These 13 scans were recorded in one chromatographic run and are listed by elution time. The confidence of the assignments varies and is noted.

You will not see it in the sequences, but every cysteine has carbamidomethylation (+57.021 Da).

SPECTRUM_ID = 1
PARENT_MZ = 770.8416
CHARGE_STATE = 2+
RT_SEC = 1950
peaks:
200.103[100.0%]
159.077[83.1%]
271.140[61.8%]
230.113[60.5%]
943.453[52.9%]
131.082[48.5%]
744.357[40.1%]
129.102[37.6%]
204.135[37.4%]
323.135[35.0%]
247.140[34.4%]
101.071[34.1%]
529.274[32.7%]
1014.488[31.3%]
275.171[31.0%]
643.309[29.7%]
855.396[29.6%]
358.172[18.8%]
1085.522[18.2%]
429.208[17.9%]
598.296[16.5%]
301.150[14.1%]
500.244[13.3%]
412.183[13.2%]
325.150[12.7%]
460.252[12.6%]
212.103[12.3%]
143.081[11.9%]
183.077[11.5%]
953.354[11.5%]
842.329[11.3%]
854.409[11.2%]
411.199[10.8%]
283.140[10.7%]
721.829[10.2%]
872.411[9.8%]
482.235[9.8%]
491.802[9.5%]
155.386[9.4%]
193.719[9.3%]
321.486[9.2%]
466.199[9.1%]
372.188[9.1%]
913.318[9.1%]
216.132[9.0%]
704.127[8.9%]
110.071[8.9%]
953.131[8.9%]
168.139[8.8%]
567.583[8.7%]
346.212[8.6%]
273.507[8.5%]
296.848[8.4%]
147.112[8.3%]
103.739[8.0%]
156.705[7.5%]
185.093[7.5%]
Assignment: SAAQAAAQTNS[Phospho]NAAGK - 0.98
Observed mass: 1539.669 Da
Fragment annotation:
147.11,y1+
204.14,y2+
275.17,y3+
346.21,y4+
460.25,y5+
842.33,y8+
159.08,b2+
230.11,b3+
358.17,b4+
429.21,b5+
500.24,b6+
129.10,y1-H2O+
529.27,y6-H3PO4+
643.31,y7-H3PO4+
744.36,y8-H3PO4+
872.41,y9-H3PO4+
953.35,y9-NH3+
943.45,y10-H3PO4+
1014.49,y11-H3PO4+
1085.52,y12-H3PO4+
212.10,b3-H2O+
411.20,b5-H2O+
412.18,b5-NH3+
482.24,b6-H2O+
131.08,a2+
143.08,internal-AA
200.10,internal-AQ
271.14,internal-AAQ
283.14,internal-AQT-H2O
301.15,internal-AQT
372.19,internal-AAQT
101.07,Q immonium

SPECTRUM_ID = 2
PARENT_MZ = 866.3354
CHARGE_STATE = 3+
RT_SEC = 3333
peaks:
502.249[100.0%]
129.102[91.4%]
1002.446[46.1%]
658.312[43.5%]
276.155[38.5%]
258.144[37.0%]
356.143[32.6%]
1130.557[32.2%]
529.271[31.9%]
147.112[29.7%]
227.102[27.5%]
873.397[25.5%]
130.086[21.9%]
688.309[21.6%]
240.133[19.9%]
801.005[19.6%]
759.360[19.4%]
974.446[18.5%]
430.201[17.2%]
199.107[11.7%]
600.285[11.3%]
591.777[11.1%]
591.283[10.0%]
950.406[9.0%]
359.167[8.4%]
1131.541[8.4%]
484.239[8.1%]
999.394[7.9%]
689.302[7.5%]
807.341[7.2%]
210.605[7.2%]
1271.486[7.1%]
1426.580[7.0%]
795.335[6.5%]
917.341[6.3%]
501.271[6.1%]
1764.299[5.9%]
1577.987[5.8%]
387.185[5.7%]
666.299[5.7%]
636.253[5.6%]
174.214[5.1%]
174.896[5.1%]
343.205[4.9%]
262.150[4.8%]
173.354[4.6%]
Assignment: SRDAVETNEKS[Phospho]NDS[Phospho]TDGEPEEK - 0.60; else SRDAVETNEKS[Phospho]NDST[Phospho]DGEPEEK - 0.20; else SRDAVETNEKSNDS[Phospho]T[Phospho]DGEPEEK - 0.20
Positional isomers that this scan does not fully resolve.
Observed mass: 2595.984 Da
Fragment annotation for the leading candidate:
147.11,y1+
276.16,y2+
502.25,y4+
688.31,y6+
359.17,b3+
430.20,b4+
529.27,b5+
658.31,b6+
759.36,b7+
873.40,b8+
1002.45,b9+
1130.56,b10+
129.10,y1-H2O+
130.09,y1-NH3+
258.14,y2-H2O+
387.19,y3-H2O+
484.24,y4-H2O+
600.29,b11-H3PO4++
999.39,b18-H3PO4++
974.45,a9+
199.11,internal-EP-CO
227.10,internal-EP
356.14,internal-EPE

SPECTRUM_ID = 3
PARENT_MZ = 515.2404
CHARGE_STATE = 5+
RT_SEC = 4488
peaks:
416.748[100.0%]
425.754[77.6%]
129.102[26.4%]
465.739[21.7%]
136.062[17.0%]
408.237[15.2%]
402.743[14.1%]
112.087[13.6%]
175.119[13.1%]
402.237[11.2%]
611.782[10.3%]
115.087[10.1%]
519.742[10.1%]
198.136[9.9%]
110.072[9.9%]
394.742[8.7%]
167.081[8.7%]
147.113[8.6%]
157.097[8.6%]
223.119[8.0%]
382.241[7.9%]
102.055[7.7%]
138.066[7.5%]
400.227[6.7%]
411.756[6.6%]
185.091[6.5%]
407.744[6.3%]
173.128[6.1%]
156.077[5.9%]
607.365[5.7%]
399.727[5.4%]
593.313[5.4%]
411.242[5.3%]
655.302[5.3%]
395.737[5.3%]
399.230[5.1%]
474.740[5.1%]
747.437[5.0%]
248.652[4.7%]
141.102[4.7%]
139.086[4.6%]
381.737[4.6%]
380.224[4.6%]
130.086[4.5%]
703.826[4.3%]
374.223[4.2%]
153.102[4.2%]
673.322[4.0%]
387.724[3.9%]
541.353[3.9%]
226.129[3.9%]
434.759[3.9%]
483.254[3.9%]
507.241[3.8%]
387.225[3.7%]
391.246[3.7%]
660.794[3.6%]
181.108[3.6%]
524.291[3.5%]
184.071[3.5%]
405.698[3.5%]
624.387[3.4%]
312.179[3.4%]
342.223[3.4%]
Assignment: RAQS[Phospho]VSLEGSAPSPSPMHSHHHR - 0.30; else RAQSVS[Phospho]LEGSAPSPSPMHSHHHR - 0.30; else RAQSVSLEGS[Phospho]APSPSPMHSHHHR - 0.25
Positional isomers that this scan does not fully resolve.
Observed mass: 2571.166 Da
Fragment annotation for the leading candidate:
175.12,y1+
312.18,y2+
673.32,y5+
405.70,y6++
519.74,y8++
611.78,y10++
655.30,y11++
703.83,y12++
524.29,b5-H3PO4+
102.06,E immonium
110.07,H immonium
112.09,R-NH3 immonium

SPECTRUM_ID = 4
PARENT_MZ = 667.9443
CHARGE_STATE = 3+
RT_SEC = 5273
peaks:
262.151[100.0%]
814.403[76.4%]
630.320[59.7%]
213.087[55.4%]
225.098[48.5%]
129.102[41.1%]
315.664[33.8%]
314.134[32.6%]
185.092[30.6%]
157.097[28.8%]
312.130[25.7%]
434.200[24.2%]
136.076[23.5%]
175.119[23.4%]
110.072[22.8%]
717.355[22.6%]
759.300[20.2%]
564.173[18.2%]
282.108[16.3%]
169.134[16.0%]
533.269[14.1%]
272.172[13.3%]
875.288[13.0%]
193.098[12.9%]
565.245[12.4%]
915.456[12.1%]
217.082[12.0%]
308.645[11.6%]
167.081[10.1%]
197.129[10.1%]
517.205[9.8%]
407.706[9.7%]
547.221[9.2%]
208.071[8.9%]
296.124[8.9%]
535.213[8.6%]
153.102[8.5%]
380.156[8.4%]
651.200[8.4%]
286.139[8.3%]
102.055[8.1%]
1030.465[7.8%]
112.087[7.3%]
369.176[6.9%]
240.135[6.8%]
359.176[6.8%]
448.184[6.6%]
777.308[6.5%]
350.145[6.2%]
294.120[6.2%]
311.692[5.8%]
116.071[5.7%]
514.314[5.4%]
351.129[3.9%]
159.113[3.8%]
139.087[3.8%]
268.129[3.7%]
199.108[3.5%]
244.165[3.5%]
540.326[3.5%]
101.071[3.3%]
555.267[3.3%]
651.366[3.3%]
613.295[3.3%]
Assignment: SHSPSS[Phospho]PDPDTPSPVGDSR - 0.70; else SHSPS[Phospho]SPDPDTPSPVGDSR - 0.25
Positional isomers that this scan does not fully resolve.
Observed mass: 2000.811 Da
Fragment annotation for the leading candidate:
175.12,y1+
262.15,y2+
434.20,y4+
533.27,y5+
630.32,y6+
315.66,y6++
717.36,y7+
359.18,y7++
814.40,y8+
407.71,y8++
915.46,y9+
225.10,b2+
312.13,b3+
875.29,b8+
613.30,y6-NH3+
555.27,y11-H2O++
294.12,b3-H2O+
777.31,b8-H3PO4+
129.10,internal-VG-CO
157.10,internal-VG
167.08,internal-SP-H2O
169.13,internal-PV-CO
185.09,internal-SP
197.13,internal-PV
199.11,internal-TP
213.09,internal-PD
217.08,internal-DT
268.13,internal-TPS-H2O
286.14,internal-TPS
296.12,internal-PDT-H2O
314.13,internal-PDT
369.18,internal-PVGD
564.17,internal-PSS[Phospho]PD
110.07,H immonium
112.09,R-NH3 immonium

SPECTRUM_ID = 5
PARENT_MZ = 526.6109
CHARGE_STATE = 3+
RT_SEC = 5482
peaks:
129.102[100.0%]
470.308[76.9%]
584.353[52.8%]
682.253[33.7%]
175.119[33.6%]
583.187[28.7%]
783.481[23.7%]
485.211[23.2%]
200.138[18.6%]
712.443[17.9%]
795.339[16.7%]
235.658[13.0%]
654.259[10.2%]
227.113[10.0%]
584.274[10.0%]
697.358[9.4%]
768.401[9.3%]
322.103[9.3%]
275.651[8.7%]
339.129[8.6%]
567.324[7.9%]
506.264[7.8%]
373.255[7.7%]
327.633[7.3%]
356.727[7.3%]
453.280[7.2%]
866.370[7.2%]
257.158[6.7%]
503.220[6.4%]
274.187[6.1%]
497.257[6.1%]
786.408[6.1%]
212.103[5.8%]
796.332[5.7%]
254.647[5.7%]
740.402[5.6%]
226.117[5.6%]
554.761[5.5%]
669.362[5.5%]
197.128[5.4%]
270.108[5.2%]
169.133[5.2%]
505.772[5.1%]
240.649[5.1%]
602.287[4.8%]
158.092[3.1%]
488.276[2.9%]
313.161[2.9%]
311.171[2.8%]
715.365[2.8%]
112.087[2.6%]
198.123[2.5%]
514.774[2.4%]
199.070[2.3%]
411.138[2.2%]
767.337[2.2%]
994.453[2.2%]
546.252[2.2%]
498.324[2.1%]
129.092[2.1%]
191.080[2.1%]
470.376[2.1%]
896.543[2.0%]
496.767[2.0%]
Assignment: SRS[Phospho]GDVLAKNPVVR - 0.85; else S[Phospho]RSGDVLAKNPVVR - 0.15
Positional isomers that this scan does not fully resolve.
Observed mass: 1576.811 Da
Fragment annotation for the leading candidate:
175.12,y1+
274.19,y2+
373.26,y3+
470.31,y4+
235.66,y4++
584.35,y5+
712.44,y6+
356.73,y6++
783.48,y7+
498.32,y9++
411.14,b3+
583.19,b5+
682.25,b6+
795.34,b7+
866.37,b8+
554.76,b10++
158.09,y1-NH3+
257.16,y2-NH3+
453.28,y4-NH3+
567.32,y5-NH3+
227.11,b2-NH3+
313.16,b3-H3PO4+
485.21,b5-H3PO4+
584.27,b6-H3PO4+
697.36,b7-H3PO4+
768.40,b8-H3PO4+
505.77,b10-H3PO4++
546.25,b10-NH3++
654.26,a6+
169.13,internal-PV-CO
197.13,internal-PV
200.14,internal-AK
212.10,internal-NP
311.17,internal-NPV
112.09,R-NH3 immonium

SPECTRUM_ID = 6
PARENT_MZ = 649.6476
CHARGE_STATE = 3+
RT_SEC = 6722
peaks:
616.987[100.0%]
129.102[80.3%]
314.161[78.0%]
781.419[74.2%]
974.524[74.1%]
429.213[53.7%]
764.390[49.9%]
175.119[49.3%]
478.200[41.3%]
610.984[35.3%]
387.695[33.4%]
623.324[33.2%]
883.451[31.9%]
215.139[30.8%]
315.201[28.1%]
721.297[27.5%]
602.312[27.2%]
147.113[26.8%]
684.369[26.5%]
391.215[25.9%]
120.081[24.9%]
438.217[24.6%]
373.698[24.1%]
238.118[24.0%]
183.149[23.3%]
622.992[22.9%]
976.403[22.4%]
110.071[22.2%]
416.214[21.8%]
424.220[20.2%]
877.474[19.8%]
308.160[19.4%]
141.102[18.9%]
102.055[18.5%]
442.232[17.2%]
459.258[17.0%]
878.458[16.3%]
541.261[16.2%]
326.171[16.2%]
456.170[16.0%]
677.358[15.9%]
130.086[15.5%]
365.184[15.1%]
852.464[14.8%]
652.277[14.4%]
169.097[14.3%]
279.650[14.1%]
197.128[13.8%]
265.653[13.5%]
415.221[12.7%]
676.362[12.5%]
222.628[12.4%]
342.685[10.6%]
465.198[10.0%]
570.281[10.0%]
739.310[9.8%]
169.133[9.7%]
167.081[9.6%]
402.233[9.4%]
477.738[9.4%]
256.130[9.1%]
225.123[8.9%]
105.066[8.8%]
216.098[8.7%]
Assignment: MRRNS[Phospho]FTPLSSSNTIR - 0.90; else MRRNSFT[Phospho]PLSSSNTIR - 0.05
Positional isomers that this scan does not fully resolve.
Observed mass: 1945.921 Da
Fragment annotation for the leading candidate:
175.12,y1+
677.36,y6+
764.39,y7+
877.47,y8+
974.52,y9+
222.63,b3++
279.65,b4++
373.70,y7-H2O++
541.26,b4-NH3+
314.16,b5-H3PO4++
387.70,b6-H3PO4++
438.22,b7-H3PO4++
478.20,b7-H2O++
616.99,parent-H3PO4+++
197.13,internal-TI-H2O
215.14,internal-TI
216.10,internal-NT
416.21,internal-SNTI
459.26,internal-FTPL
120.08,F immonium

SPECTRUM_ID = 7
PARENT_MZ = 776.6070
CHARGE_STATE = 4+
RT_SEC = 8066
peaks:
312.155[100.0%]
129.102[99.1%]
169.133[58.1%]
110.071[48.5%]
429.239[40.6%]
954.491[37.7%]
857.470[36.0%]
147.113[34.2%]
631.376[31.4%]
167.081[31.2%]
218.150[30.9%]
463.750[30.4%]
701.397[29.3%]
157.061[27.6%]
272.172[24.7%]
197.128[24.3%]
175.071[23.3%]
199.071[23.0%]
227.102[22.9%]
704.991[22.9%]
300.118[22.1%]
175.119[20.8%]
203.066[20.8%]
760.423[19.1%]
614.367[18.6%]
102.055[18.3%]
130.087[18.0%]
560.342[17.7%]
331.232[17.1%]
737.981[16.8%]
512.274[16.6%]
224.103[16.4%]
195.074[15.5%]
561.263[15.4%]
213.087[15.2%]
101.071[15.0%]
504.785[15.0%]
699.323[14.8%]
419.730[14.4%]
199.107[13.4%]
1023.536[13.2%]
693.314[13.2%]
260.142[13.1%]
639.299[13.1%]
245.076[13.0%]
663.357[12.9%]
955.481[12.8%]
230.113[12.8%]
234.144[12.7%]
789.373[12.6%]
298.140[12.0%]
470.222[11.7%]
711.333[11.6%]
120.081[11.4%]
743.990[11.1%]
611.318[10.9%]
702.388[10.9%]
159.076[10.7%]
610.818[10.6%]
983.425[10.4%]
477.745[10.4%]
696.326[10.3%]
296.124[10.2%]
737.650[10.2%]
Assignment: SDPVDPDKEPEKEDVSASGPS[Phospho]PEATQLAK - 0.90
Observed mass: 3102.399 Da
Fragment annotation:
147.11,y1+
218.15,y2+
331.23,y3+
560.34,y5+
631.38,y6+
760.42,y7+
857.47,y8+
429.24,y8++
561.26,y10++
203.07,b2+
300.12,b3+
983.43,b9+
129.10,y1-H2O+
130.09,y1-NH3+
463.75,y9-H3PO4++
1023.54,y10-H3PO4+
512.27,y10-H3PO4++
175.07,a2+
298.14,internal-PEA
312.16,internal-DPV
470.22,internal-PDKE
101.07,Q immonium
102.06,E immonium

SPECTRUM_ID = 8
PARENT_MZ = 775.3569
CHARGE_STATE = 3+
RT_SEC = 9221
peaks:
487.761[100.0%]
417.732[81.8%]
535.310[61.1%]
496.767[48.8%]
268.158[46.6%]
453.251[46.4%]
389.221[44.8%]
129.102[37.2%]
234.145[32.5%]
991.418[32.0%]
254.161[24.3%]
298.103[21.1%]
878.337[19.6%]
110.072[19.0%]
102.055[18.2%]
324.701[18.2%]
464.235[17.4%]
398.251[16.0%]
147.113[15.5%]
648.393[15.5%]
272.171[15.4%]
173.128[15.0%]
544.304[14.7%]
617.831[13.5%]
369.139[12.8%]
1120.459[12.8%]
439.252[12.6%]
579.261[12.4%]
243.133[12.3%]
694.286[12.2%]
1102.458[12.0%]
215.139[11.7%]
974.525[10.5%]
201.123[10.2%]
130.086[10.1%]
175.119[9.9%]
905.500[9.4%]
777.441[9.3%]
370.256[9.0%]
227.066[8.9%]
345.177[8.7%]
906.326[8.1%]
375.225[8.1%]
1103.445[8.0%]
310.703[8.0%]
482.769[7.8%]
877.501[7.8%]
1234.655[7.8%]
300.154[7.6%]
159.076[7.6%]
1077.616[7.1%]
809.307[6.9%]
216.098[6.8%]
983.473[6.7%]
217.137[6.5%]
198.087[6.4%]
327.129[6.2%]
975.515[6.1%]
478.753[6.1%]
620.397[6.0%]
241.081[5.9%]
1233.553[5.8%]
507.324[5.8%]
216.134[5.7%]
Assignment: RQLHLEGASLELS[Phospho]DDDTESK picked at isotope +1 - 0.90
Observed mass: 2323.049 Da (M+1 peak)
Fragment annotation:
147.11,y1+
234.15,y2+
464.24,y4+
579.26,y5+
694.29,y6+
809.31,y7+
398.25,b3+
535.31,b4+
268.16,b4++
648.39,b5+
324.70,b5++
777.44,b6+
389.22,b6++
417.73,b7++
905.50,b8+
453.25,b8++
496.77,b9++
1234.66,b11+
617.83,b11++
129.10,y1-H2O+
130.09,y1-NH3+
216.13,y2-H2O+
345.18,y3-H2O+
878.34,y8-H3PO4+
991.42,y9-H3PO4+
1120.46,y10-H3PO4+
1233.55,y11-H3PO4+
487.76,b9-H2O++
544.30,b10-H2O++
370.26,a3+
620.40,a5+
877.50,a8+
159.08,internal-AS
173.13,internal-SL-CO
198.09,internal-GAS-H2O
201.12,internal-SL
215.14,internal-LE-CO
216.10,internal-GAS
243.13,internal-LE
300.15,internal-LEG
102.06,E immonium
110.07,H immonium

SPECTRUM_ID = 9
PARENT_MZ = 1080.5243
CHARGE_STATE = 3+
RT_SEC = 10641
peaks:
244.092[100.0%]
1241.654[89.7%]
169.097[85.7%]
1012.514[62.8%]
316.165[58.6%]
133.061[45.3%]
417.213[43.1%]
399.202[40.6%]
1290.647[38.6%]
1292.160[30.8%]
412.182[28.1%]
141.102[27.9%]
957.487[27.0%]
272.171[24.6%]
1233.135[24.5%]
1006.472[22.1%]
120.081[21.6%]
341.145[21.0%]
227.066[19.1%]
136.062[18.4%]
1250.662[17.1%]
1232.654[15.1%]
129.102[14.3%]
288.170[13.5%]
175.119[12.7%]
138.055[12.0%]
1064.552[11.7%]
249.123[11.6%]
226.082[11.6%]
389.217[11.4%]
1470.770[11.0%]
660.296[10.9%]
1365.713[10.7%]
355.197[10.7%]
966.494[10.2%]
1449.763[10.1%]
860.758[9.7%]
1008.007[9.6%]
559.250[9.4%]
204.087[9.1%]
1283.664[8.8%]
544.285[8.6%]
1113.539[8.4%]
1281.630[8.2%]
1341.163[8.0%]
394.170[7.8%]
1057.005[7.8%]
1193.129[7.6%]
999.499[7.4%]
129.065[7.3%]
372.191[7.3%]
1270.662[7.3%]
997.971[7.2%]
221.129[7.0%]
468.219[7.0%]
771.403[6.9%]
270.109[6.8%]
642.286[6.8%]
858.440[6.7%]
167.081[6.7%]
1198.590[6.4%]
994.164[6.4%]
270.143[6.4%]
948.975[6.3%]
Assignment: DQPAFTPSGILTPHALGSRNS[Phospho]PGSQVASNPR - 0.85; else DQPAFTPSGILTPHALGS[Phospho]RNSPGSQVASNPR - 0.15
Positional isomers that this scan does not fully resolve.
Observed mass: 3238.551 Da
Fragment annotation for the leading candidate:
175.12,y1+
272.17,y2+
544.29,y5+
771.40,y7+
858.44,y8+
1012.51,y10+
1006.47,y19++
1057.01,y20++
1113.54,y21++
1198.59,y23++
1290.65,y25++
1341.16,y26++
999.50,y29+++
244.09,b2+
341.15,b3+
412.18,b4+
559.25,b5+
660.30,b6+
957.49,y19-H3PO4++
997.97,y19-NH3++
1008.01,y20-H3PO4++
1064.55,y21-H3PO4++
1193.13,y24-H3PO4++
1241.65,y25-H3PO4++
1281.63,y25-H2O++
1292.16,y26-H3PO4++
1365.71,y27-H3PO4++
1449.76,y29-H3PO4++
226.08,b2-H2O+
227.07,b2-NH3+
394.17,b4-H2O+
642.29,b6-H2O+
141.10,internal-PA-CO
169.10,internal-PA
221.13,internal-FT-CO
249.12,internal-FT
316.17,internal-PAF
355.20,internal-PSGI
417.21,internal-PAFT
120.08,F immonium

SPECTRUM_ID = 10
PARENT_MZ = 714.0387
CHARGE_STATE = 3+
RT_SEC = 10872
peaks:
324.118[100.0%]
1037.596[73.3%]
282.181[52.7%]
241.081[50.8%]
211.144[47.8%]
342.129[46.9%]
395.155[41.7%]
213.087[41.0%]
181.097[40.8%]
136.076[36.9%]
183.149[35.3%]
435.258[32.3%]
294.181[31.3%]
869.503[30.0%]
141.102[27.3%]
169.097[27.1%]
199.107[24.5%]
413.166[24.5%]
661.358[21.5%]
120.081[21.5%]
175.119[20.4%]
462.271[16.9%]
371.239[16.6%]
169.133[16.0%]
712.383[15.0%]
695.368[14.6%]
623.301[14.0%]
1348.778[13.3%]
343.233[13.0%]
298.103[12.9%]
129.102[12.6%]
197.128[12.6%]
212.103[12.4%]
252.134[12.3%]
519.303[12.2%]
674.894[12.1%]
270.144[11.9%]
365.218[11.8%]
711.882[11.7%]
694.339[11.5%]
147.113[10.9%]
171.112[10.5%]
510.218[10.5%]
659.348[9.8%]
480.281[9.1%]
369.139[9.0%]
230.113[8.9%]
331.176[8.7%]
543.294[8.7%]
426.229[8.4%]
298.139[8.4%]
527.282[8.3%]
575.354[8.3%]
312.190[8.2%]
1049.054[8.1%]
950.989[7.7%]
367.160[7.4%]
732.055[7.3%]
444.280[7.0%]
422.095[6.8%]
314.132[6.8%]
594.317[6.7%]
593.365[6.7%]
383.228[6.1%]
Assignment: [Acetyl]-S[Phospho]ETAPLAPTIPAPAEKTPVK - 0.95; else [Acetyl]-SET[Phospho]APLAPTIPAPAEKTPVK - 0.05
Positional isomers that this scan does not fully resolve.
Observed mass: 2139.094 Da
Fragment annotation for the leading candidate:
147.11,y1+
343.23,y3+
444.28,y4+
869.50,y8+
435.26,y8++
1037.60,y10+
519.30,y10++
1348.78,y13+
674.89,y13++
129.10,y1-H2O+
241.08,b2-H3PO4+
342.13,b3-H3PO4+
422.10,b3-H2O+
413.17,b4-H3PO4+
510.22,b5-H3PO4+
623.30,b6-H3PO4+
694.34,b7-H3PO4+
252.13,internal-TAP-H2O
270.14,internal-TAP
282.18,internal-APL
294.18,internal-PTI-H2O
298.14,internal-PAE
312.19,internal-PTI
383.23,internal-TAPL
480.28,internal-PLAPT
527.28,internal-PAEKT
593.37,internal-PLAPTI

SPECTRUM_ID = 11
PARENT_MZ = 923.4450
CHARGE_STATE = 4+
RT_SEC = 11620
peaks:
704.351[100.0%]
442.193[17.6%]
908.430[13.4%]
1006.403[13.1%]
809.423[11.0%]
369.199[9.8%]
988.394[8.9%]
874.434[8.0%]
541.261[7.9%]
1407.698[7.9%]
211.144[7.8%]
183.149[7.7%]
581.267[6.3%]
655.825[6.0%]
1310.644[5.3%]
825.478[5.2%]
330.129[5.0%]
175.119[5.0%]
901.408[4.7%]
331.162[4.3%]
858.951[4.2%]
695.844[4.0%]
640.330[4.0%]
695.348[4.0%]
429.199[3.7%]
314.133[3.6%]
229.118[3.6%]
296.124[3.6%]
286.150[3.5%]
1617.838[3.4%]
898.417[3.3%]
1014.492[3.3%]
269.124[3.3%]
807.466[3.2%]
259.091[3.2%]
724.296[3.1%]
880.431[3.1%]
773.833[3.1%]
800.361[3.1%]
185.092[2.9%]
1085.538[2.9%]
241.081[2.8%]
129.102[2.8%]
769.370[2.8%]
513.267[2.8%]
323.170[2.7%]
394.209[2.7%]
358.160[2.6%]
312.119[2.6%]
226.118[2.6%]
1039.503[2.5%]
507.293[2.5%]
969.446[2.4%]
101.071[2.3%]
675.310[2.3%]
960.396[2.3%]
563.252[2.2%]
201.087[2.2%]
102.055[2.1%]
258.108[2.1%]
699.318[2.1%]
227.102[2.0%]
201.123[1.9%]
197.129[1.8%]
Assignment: ERPES[Phospho]PMVPSEQVVEEAVPLPPQALTTSQDGHR - 0.99
Observed mass: 3689.751 Da
Fragment annotation:
175.12,y1+
369.20,y3+
699.32,y6+
800.36,y7+
901.41,y8+
1014.49,y9+
1085.54,y10+
1310.64,y12+
655.83,y12++
1407.70,y13+
704.35,y13++
1617.84,y15+
809.42,y15++
858.95,y16++
286.15,b2+
1006.40,b8+
724.30,b12++
773.83,b13++
695.35,y13-H2O++
695.84,y13-NH3++
269.12,b2-NH3+
581.27,b5-H3PO4+
908.43,b8-H3PO4+
988.39,b8-H2O+
675.31,b12-H3PO4++
102.06,a1+
183.15,internal-PL-CO
185.09,internal-PS
197.13,internal-VP
201.09,internal-EA
201.12,internal-VE-CO
211.14,internal-PL
226.12,internal-PQ
227.10,internal-PE
229.12,internal-VE
241.08,internal-EE-H2O
258.11,internal-EQ
259.09,internal-EE
296.12,internal-PSE-H2O
312.12,internal-EEA-H2O
314.13,internal-PSE
323.17,internal-PPQ
330.13,internal-EEA
358.16,internal-VEE
394.21,internal-PPQA
429.20,internal-VEEA
442.19,internal-PSEQ
507.29,internal-PPQAL
541.26,internal-PSEQV
640.33,internal-PSEQVV
101.07,Q immonium

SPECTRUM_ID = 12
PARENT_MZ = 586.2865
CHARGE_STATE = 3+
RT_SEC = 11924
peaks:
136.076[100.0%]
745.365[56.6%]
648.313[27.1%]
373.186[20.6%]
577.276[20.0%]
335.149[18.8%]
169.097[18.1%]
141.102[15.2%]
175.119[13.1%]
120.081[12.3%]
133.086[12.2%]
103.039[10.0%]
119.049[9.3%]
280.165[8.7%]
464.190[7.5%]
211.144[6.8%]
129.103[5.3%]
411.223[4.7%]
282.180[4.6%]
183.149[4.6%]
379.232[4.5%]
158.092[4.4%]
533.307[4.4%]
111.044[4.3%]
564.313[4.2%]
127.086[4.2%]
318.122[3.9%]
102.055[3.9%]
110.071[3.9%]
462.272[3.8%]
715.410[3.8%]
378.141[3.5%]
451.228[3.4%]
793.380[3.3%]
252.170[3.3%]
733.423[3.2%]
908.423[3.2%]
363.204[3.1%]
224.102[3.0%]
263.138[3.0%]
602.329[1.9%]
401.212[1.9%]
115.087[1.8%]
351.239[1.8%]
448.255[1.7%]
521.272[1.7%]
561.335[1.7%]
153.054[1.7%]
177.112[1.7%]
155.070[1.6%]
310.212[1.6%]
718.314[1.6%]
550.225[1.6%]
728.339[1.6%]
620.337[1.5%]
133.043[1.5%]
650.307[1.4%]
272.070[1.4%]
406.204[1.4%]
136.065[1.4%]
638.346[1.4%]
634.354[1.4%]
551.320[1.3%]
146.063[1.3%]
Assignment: ATS[Phospho]PLVSLYPALECR - 0.75; else AT[Phospho]SPLVSLYPALECR - 0.20
Positional isomers that this scan does not fully resolve.
Observed mass: 1755.838 Da
Fragment annotation for the leading candidate:
175.12,y1+
335.15,y2+
464.19,y3+
577.28,y4+
648.31,y5+
745.37,y6+
373.19,y6++
908.42,y7+
550.23,b5+
158.09,y1-NH3+
318.12,y2-NH3+
728.34,y6-NH3+
551.32,b6-H3PO4+
638.35,b7-H3PO4+
718.31,b7-H2O+
141.10,internal-PA-CO
169.10,internal-PA
183.15,internal-PL-CO
211.14,internal-PL
282.18,internal-PAL
310.21,internal-PLV
378.14,internal-S[Phospho]PL
411.22,internal-PALE
102.06,E immonium
133.04,C(cam) immonium
136.08,Y immonium

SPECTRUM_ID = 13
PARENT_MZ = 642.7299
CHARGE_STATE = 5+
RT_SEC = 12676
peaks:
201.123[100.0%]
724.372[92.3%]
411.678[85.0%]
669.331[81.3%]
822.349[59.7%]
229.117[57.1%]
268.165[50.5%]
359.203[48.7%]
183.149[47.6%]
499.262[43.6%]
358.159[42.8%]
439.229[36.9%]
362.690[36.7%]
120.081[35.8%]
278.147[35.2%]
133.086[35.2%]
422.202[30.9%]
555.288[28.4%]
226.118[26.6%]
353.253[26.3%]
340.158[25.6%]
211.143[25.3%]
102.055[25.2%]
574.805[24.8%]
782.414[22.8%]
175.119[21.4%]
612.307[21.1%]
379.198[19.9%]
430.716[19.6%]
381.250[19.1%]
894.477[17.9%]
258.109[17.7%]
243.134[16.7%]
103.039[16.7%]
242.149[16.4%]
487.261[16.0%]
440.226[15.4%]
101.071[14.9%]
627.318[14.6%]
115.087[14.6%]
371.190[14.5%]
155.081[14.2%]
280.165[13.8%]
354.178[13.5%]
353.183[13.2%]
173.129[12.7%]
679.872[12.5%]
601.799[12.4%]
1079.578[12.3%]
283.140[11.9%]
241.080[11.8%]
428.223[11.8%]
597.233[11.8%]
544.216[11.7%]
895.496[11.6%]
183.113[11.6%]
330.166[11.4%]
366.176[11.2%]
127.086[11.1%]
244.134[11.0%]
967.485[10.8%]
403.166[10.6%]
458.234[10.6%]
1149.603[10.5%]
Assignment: GPGQVPTATSALSLELQEVEPLGLPQAS[Phospho]PSR - 0.90
Observed mass: 3208.613 Da
Fragment annotation:
175.12,y1+
359.20,y3+
597.23,y5+
822.35,y7+
411.68,y7++
601.80,y11++
155.08,b2+
340.16,b4+
439.23,b5+
967.49,b11+
428.22,y4-H3PO4+
499.26,y5-H3PO4+
627.32,y6-H3PO4+
724.37,y7-H3PO4+
362.69,y7-H3PO4++
403.17,y7-NH3++
894.48,y9-H3PO4+
422.20,b5-NH3+
127.09,a2+
268.17,internal-PLG
283.14,internal-PGQ
330.17,internal-SLE
353.18,internal-ELQ-H2O
358.16,internal-EVE
371.19,internal-ELQ
381.25,internal-PLGL
101.07,Q immonium
102.06,E immonium

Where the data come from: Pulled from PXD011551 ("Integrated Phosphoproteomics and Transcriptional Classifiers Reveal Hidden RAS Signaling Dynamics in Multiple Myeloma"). Sample source (organism): Homo sapiens. Phosphoproteomics of human multiple myeloma cell lines to study RAS-related signaling. Here two lines, MM.1S and AMO-1, are profiled in three biological replicates each, label-free. Experimental condition: health: multiple myeloma; strain: AMO-1; extract: phosphopeptide enrichment (Fe3+-IMAC). For digestion, trypsin was used. The spectra come from Q Exactive Plus, and fragmentation was by HCD.